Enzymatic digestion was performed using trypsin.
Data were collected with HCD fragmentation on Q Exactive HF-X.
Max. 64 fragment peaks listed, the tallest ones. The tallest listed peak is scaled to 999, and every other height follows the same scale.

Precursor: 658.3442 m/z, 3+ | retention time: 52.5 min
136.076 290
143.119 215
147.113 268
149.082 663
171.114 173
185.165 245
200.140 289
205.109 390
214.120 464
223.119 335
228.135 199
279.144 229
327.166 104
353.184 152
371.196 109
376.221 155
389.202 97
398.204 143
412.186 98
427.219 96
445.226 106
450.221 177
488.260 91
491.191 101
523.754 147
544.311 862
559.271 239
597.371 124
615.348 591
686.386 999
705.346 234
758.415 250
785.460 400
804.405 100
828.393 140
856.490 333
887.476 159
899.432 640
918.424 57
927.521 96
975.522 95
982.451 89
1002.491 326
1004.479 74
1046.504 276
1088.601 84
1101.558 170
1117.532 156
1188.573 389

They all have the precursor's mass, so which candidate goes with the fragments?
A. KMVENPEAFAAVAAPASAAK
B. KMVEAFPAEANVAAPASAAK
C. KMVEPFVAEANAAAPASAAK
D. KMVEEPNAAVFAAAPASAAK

The answer is A. Matched b and y ions stand at 17 for A, 8 for B, 6 for C and 9 for D.

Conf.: firm
Annotation:
147.113 y1 +K
376.221 y4 +SAA
544.311 y6 +PA
615.348 y7 +A
686.386 y8 +A
785.460 y9 +V
856.490 y10 +A
927.521 y11 +A
488.260 b4
828.393 b7 +NPE
899.432 b8 +A
450.221 b8 2+
1046.504 b9 +F
523.754 b9 2+
1117.532 b10 +A
559.271 b10 2+
1188.573 b11 +A
200.140 y2-H2O
143.119 AV-CO internal
171.114 AV internal
327.166 APAS internal
398.204 PASAA internal
412.186 NPEA internal